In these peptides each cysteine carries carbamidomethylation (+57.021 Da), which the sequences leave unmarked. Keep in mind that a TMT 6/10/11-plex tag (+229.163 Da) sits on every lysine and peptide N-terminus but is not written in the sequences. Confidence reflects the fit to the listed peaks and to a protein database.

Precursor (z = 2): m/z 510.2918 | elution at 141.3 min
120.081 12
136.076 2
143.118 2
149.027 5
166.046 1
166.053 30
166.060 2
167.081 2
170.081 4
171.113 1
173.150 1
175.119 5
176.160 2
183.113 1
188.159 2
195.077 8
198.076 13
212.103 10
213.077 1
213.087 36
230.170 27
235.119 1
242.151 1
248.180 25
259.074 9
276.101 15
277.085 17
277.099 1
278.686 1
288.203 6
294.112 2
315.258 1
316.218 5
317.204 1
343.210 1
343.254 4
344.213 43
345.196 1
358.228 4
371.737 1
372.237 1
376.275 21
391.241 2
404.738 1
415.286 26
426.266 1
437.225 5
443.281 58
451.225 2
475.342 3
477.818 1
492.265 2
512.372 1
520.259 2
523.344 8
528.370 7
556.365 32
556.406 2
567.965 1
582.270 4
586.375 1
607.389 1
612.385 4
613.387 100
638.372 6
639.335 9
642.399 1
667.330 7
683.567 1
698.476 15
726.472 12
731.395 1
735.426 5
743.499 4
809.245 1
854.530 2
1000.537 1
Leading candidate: NVIGLQM[Oxidation]
Confidence: firm
Other contenders: n/a
Theoretical neutral mass: 1018.5684 Da; Precursor error: +0.6 ppm; Matched intensity: 60%; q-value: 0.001; Specificity: one end was not made by the enzyme; Residues whose order the peaks leave open: none
Peak annotations: 166.053 y1, 294.112 y2, 344.213 b1, 443.281 b2, 556.365 b3, 613.387 b4, 726.472 b5, 854.530 b6, 276.101 y2-H2O, 277.085 y2-NH3, 316.218 a1, 415.286 a2, 528.370 a3, 698.476 a5, 143.118 int IG-CO, 171.113 int IG, 242.151 int LQ, 230.170 tag ion

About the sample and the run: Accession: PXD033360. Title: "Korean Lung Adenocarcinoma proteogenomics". Sample: Homo sapiens. The digestion used trypsin. Recorded with HCD fragmentation (instrument: Q Exactive).